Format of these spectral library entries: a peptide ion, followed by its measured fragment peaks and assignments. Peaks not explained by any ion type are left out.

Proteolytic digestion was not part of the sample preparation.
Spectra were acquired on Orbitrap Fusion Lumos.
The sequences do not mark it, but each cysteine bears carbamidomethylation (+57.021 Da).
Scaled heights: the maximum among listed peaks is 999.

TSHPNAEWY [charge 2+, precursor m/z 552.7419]
102.055 20 (imm E) / 110.071 43 (imm H) / 136.075 234 (imm Y) / 159.091 525 (imm W) / 182.081 432 (y1) / 235.119 19 (HP internal) / 283.139 33 (PNA internal) / 308.135 67 (b3-H2O) / 326.145 163 (b3) / 368.159 119 (y2) /
387.165 17 (AEW internal) / 412.181 139 (PNAE internal) / 423.199 32 (b4) / 537.239 53 (b5) / 580.285 39 (a6) / 590.267 15 (b6-H2O) / 598.260 61 (PNAEW internal) / 608.278 169 (b6) / 709.324 105 (a7) / 719.308 58 (b7-H2O) /
720.295 31 (b7-NH3) / 737.319 999 (b7) / 895.402 196 (a8) / 905.382 79 (b8-H2O) / 923.397 348 (b8)
Confidence in the match: almost certain

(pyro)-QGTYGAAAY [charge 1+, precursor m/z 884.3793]
115.086 17 (AA-CO internal) / 136.075 243 (imm Y) / 143.081 17 (AA internal) / 182.081 43 (y1) / 200.102 49 (GAA internal) / 214.118 11 (AAA internal) / 221.091 23 (YG internal) / 253.117 40 (y2) / 270.107 30 (b3) / 271.139 17 (GAAA internal) /
292.128 46 (YGA internal) / 405.175 265 (a4) / 415.159 79 (b4-H2O) / 433.170 316 (b4) / 462.197 134 (a5) / 472.181 196 (b5-H2O) / 490.192 999 (b5) / 533.235 42 (a6) / 543.217 42 (b6-H2O) / 561.228 304 (b6) /
604.270 15 (a7) / 614.254 19 (b7-H2O) / 632.266 37 (b7)
Confidence in the match: almost certain

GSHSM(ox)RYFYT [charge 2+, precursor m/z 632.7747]
110.071 208 (imm H) / 117.066 13 (a2) / 120.065 61 (y1) / 120.081 47 (imm F) / 136.076 288 (imm Y) / 145.061 13 (b2) / 254.124 28 (a3) / 264.108 129 (b3-H2O) / 265.118 17 (y2-H2O) / 283.128 165 (y2) /
341.156 32 (a4) / 351.140 17 (b4-H2O) / 369.151 71 (b4) / 412.186 20 (y3-H2O) / 608.289 30 (b6-CH4SO) / 672.287 93 (b6) / 749.360 89 (y5) / 771.351 102 (b7-CH4SO) / 807.356 234 (a7) / 817.337 41 (b7-H2O) /
832.398 199 (y6-CH4SO) / 835.350 377 (b7) / 896.396 135 (y6) / 918.421 442 (b8-CH4SO) / 919.429 854 (y7-CH4SO) / 954.422 739 (a8) / 964.409 141 (b8-H2O) / 982.418 999 (b8) / 1056.489 551 (y8-CH4SO) / 1081.485 409 (b9-CH4SO) /
1102.471 202 (y8-H2O) / 1117.487 444 (a9) / 1120.486 625 (y8) / 1127.471 110 (b9-H2O) / 1143.517 57 (y9-CH4SO) / 1145.481 616 (b9) / 1207.516 79 (y9) / 1264.538 930 (parent)
Confidence in the match: almost certain